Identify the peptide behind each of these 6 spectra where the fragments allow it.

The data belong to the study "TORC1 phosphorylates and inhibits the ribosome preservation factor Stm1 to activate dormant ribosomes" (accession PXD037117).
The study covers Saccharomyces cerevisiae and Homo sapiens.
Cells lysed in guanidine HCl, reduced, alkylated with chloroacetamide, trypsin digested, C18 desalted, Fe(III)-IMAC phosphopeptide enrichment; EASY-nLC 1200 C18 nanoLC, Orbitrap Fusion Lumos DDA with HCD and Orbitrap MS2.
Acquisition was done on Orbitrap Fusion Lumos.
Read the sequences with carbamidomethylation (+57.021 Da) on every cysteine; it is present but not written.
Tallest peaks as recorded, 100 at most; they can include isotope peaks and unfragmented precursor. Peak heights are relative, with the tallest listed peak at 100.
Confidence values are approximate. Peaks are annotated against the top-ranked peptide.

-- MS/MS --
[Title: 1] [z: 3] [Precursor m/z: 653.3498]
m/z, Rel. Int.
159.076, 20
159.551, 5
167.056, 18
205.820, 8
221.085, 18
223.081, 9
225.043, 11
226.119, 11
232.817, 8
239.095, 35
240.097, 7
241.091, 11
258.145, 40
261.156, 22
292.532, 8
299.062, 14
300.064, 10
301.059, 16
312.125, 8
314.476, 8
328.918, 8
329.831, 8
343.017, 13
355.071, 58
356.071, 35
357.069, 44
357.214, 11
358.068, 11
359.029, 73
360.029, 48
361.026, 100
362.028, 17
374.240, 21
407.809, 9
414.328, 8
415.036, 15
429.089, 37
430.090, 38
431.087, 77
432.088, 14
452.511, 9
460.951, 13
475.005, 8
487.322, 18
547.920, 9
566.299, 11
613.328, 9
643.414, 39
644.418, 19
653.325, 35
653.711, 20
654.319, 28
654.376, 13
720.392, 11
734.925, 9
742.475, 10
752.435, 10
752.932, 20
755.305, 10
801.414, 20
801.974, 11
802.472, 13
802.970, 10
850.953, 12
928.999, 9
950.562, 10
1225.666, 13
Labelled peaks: 261.156 is y2, 374.240 is y3, 487.322 is y4, 643.414 is y6, 1225.666 is y11, 613.328 is y11²⁺, 801.414 is y14²⁺, 850.953 is y15²⁺, 928.999 is y17²⁺, 159.076 is b2, 258.145 is b3, 357.214 is b4, 752.435 is y14-H3PO4²⁺, 644.418 is y6 iso1
Suggested sequence: TGVVYNVTKS(ph)SVGVIINK
Chance of being right: 50%
Close rivals: TGVVYNVTKSS(ph)VGVIINK 35%; TGVVYNVT(ph)KSSVGVIINK 10%
Too few site-determining ions to place the modification firmly.

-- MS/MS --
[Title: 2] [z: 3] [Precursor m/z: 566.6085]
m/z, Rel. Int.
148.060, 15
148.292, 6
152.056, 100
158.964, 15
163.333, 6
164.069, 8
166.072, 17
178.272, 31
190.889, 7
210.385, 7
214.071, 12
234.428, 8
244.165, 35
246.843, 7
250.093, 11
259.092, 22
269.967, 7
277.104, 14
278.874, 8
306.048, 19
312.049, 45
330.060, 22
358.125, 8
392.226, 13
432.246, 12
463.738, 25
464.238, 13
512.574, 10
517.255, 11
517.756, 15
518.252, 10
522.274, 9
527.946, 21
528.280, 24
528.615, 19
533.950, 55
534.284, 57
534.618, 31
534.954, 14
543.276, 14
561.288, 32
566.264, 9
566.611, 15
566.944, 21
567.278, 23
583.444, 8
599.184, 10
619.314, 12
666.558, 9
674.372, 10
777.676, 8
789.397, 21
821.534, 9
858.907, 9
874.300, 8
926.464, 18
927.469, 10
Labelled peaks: no assignments
Suggested sequence: no reliable match

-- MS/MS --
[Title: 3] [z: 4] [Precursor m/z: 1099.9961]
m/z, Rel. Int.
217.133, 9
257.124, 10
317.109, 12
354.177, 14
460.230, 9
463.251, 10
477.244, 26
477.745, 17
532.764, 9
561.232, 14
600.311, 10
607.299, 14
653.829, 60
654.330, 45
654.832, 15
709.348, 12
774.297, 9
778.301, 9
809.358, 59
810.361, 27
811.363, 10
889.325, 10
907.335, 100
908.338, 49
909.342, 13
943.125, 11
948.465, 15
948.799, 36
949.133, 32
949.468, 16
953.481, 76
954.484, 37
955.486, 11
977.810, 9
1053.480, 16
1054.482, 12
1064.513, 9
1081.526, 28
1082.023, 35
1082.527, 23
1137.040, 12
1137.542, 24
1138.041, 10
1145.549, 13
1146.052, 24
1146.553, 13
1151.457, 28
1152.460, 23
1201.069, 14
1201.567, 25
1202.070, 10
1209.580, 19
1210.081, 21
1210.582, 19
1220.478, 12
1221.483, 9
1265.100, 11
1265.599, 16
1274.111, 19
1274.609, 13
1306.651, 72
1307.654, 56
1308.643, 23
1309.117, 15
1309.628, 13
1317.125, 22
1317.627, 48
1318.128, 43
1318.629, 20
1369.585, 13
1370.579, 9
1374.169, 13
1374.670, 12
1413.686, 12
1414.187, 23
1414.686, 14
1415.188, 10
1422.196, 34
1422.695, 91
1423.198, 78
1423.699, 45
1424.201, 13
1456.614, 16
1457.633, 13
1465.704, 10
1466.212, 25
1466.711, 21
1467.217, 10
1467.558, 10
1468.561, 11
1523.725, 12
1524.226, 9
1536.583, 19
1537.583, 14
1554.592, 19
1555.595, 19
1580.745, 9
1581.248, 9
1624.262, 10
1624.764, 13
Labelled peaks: 463.251 is y4, 600.311 is y5, 953.481 is y8, 477.244 is y8²⁺, 1306.651 is y11, 653.829 is y11²⁺, 1145.549 is y19²⁺, 1317.125 is y22²⁺, 1422.196 is y24²⁺, 948.465 is y24³⁺, 1465.704 is y25²⁺, 907.335 is b7, 1151.457 is b9, 1554.592 is b13, 1064.513 is y9-NH3, 532.764 is y9-NH3²⁺, 709.348 is y12-NH3²⁺, 1137.040 is y19-NH3²⁺, 1201.069 is y20-NH3²⁺, 1265.100 is y21-NH3²⁺, 1413.686 is y24-NH3²⁺, 460.230 is b4-H3PO4, 607.299 is b5-H3PO4, 774.297 is b6-H2O, 809.358 is b7-H3PO4, 889.325 is b7-H2O, 1053.480 is b9-H3PO4, 1220.478 is b10-H2O, 1369.585 is b12-H3PO4, 1456.614 is b13-H3PO4, 1536.583 is b13-H2O, 257.124 is internal QQ, 317.109 is internal SND, 354.177 is internal QQP, 561.232 is internal PFSND, 477.745 is y8²⁺ iso1, 654.330 is y11²⁺ iso1, 654.832 is y11²⁺ iso2, 810.361 is b7-H3PO4 iso1, 811.363 is b7-H3PO4 iso2, 908.338 is b7 iso1, 909.342 is b7 iso2, 948.799 is y24³⁺ iso1, 949.133 is y24³⁺ iso2, 949.468 is y24³⁺ iso3, 954.484 is y8 iso1, 955.486 is y8 iso2, 1054.482 is b9-H3PO4 iso1, 1137.542 is y19-NH3²⁺ iso1, 1138.041 is y19-NH3²⁺ iso2, 1146.052 is y19²⁺ iso1, 1146.553 is y19²⁺ iso2, 1152.460 is b9 iso1, 1201.567 is y20-NH3²⁺ iso1, 1202.070 is y20-NH3²⁺ iso2, 1221.483 is b10-H2O iso1, 1265.599 is y21-NH3²⁺ iso1, 1307.654 is y11 iso1, 1308.643 is y11 iso2, 1309.628 is y11 iso3, 1317.627 is y22²⁺ iso1, 1318.128 is y22²⁺ iso2, 1318.629 is y22²⁺ iso3, 1370.579 is b12-H3PO4 iso1, 1414.187 is y24-NH3²⁺ iso1, 1414.686 is y24-NH3²⁺ iso2, 1415.188 is y24-NH3²⁺ iso3, 1422.695 is y24²⁺ iso1, 1423.198 is y24²⁺ iso2, 1423.699 is y24²⁺ iso3, 1457.633 is b13-H3PO4 iso1, 1466.212 is y25²⁺ iso1, 1466.711 is y25²⁺ iso2, 1467.217 is y25²⁺ iso3, 1537.583 is b13-H2O iso1, 1555.595 is b13 iso1
Suggested sequence: SRFS(ph)FSDPFSNDSPLSQQQSQQQQQQPQQPQQHSTQK
Chance of being right: 80%
Close rivals: S(ph)RFSFSDPFSNDSPLSQQQSQQQQQQPQQPQQHSTQK 15%
Too few site-determining ions to place the modification firmly.

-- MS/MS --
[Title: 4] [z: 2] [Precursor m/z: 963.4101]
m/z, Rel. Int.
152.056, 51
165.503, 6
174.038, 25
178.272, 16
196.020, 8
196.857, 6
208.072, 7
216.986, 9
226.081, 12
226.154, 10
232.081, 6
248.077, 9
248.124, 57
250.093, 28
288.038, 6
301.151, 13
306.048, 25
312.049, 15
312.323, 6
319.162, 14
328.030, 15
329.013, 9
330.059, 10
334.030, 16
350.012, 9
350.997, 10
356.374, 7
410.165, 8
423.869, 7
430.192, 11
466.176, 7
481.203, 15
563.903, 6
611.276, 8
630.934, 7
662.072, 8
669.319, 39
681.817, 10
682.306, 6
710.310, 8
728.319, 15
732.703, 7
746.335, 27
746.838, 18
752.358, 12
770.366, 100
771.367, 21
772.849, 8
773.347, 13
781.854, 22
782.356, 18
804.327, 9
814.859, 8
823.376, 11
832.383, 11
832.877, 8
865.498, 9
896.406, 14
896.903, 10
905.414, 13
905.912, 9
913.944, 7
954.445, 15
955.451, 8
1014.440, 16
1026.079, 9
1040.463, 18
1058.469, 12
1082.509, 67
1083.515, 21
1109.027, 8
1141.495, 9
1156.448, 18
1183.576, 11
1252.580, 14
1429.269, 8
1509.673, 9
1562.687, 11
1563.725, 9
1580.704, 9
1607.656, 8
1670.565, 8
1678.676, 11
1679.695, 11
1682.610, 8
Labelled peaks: 248.124 is y2, 319.162 is y3, 1156.448 is y10, 226.154 is b2, 669.319 is b6, 770.366 is b7, 954.445 is b9, 1082.509 is b10, 1607.656 is b14, 804.327 is b14²⁺, 301.151 is y3-H2O, 430.192 is y4-H2O, 746.335 is y7-H3PO4, 1058.469 is y10-H3PO4, 752.358 is b7-H2O, 1252.580 is b12-H3PO4, 1509.673 is b14-H3PO4, 1580.704 is b15-H3PO4, 771.367 is b7 iso1, 955.451 is b9 iso1, 1083.515 is b10 iso1
Suggested sequence: KPENAETPSQTS(ph)QEATQ
Chance of being right: 90%
Close rivals: KPENAETPSQT(ph)SQEATQ 5%
Too few site-determining ions to place the modification firmly.
Mods: phosphorylation on S12
Share of listed intensity explained: 40%
Residues whose order the peaks leave open: K1-P2, E3-E6, P8-S9, T11-E14, T16-Q17

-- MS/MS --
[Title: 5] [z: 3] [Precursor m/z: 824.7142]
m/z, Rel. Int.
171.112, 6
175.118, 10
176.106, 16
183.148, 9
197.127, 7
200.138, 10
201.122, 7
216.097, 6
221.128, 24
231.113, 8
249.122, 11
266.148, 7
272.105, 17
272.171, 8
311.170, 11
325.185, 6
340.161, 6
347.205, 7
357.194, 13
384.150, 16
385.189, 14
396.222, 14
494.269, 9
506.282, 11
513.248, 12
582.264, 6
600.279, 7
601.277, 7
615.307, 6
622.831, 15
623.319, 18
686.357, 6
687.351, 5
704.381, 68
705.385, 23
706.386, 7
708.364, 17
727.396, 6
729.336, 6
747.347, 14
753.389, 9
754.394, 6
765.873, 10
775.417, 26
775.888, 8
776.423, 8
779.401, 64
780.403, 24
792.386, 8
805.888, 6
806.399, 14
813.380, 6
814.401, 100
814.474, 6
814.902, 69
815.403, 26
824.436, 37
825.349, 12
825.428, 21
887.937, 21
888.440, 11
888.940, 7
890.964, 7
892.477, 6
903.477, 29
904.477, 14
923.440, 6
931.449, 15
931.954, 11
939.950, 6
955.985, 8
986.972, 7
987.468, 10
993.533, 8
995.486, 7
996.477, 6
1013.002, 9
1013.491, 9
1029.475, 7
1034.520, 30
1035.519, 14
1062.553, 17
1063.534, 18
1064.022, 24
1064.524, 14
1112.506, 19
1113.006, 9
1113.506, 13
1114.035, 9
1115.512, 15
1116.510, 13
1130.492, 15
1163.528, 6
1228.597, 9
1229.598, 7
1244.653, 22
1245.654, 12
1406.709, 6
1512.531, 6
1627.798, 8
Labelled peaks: 175.118 is y1, 347.205 is y3, 494.269 is y4, 779.401 is y7, 892.477 is y8, 993.533 is y9, 939.950 is y16²⁺, 1112.506 is y19²⁺, 249.122 is b2, 1062.553 is y10-H3PO4, 1406.709 is y13-H3PO4, 890.964 is y16-H3PO4²⁺, 1013.002 is y18-H3PO4²⁺, 1114.035 is y20-H3PO4²⁺, 231.113 is b2-H2O, 221.128 is a2, 780.403 is y7 iso1, 1013.491 is y18-H3PO4²⁺ iso1, 1113.006 is y19²⁺ iso1, 1113.506 is y19²⁺ iso2
Suggested sequence: FTTDEFNIESKS(ph)TIGVEFATR
Chance of being right: 85%
Close rivals: FTTDEFNIES(ph)KSTIGVEFATR 10%
Too few site-determining ions to place the modification firmly.
Mods: phosphorylation on S12
Share of listed intensity explained: 19%
Residues whose order the peaks leave open: F1-T2, T3-E5, F6-S12, G15-E17, A19-T20

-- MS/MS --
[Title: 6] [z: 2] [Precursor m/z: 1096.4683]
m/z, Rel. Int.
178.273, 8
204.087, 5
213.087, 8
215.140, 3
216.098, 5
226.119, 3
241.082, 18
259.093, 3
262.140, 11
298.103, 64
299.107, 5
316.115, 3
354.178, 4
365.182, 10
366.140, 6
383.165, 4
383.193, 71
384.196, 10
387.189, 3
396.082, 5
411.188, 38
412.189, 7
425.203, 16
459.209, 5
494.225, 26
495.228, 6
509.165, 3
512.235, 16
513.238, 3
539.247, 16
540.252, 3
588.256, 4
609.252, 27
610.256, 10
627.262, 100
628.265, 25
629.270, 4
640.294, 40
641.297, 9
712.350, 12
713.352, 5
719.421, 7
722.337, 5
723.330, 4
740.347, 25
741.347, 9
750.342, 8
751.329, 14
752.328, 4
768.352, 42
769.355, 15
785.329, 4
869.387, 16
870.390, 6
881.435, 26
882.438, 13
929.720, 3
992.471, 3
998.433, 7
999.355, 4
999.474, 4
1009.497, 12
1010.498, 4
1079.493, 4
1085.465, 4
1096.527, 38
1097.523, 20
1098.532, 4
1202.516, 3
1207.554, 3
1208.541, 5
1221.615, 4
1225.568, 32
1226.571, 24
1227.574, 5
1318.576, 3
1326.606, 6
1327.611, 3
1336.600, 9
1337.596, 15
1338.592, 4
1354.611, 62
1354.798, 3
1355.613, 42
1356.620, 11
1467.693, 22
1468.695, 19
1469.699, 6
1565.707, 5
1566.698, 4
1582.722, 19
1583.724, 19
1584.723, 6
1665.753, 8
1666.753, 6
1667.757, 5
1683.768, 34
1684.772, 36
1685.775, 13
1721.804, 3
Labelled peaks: 262.140 is y2, 425.203 is y3, 539.247 is y4, 640.294 is y5, 768.352 is y6, 881.435 is y7, 1009.497 is y8, 1225.568 is y10, 1354.611 is y11, 1467.693 is y12, 1582.722 is y13, 1683.768 is y14, 396.082 is b3, 509.165 is b4, 750.342 is y6-H2O, 751.329 is y6-NH3, 992.471 is y8-NH3, 1079.493 is y9-NH3, 1207.554 is y10-H2O, 1208.541 is y10-NH3, 1336.600 is y11-H2O, 1337.596 is y11-NH3, 1565.707 is y13-NH3, 1665.753 is y14-H2O, 241.082 is b2-H3PO4, 298.103 is b3-H3PO4, 411.188 is b4-H3PO4, 512.235 is b5-H3PO4, 627.262 is b6-H3PO4, 740.347 is b7-H3PO4, 869.387 is b8-H3PO4, 998.433 is b9-H3PO4, 1085.465 is b10-H3PO4, 1326.606 is b12-H3PO4, 215.140 is internal IT, 216.098 is internal SQ, 259.093 is internal EE, 387.189 is internal GITD, 459.209 is internal TDIE, 299.107 is b3-H3PO4 iso1, 412.189 is b4-H3PO4 iso1, 513.238 is b5-H3PO4 iso1, 540.252 is y4 iso1, 628.265 is b6-H3PO4 iso1, 629.270 is b6-H3PO4 iso2, 641.297 is y5 iso1, 741.347 is b7-H3PO4 iso1, 752.328 is y6-NH3 iso1, 769.355 is y6 iso1, 870.390 is b8-H3PO4 iso1, 882.438 is y7 iso1, 1010.498 is y8 iso1, 1226.571 is y10 iso1, 1227.574 is y10 iso2, 1327.611 is b12-H3PO4 iso1, 1338.592 is y11-NH3 iso1, 1355.613 is y11 iso1, 1356.620 is y11 iso2, 1468.695 is y12 iso1, 1469.699 is y12 iso2, 1566.698 is y13-NH3 iso1, 1583.724 is y13 iso1, 1584.723 is y13 iso2, 1666.753 is y14-H2O iso1, 1667.757 is y14-H2O iso2, 1684.772 is y14 iso1, 1685.775 is y14 iso2
Suggested sequence: (ac)-S(ph)EGITDIEESQIQTNYDK
Chance of being right: 99%
Mods: acetylation on the N-terminus and phosphorylation on S1
Share of listed intensity explained: 76%
Residues whose order the peaks leave open: S1-G3, E9-S10, D17-K18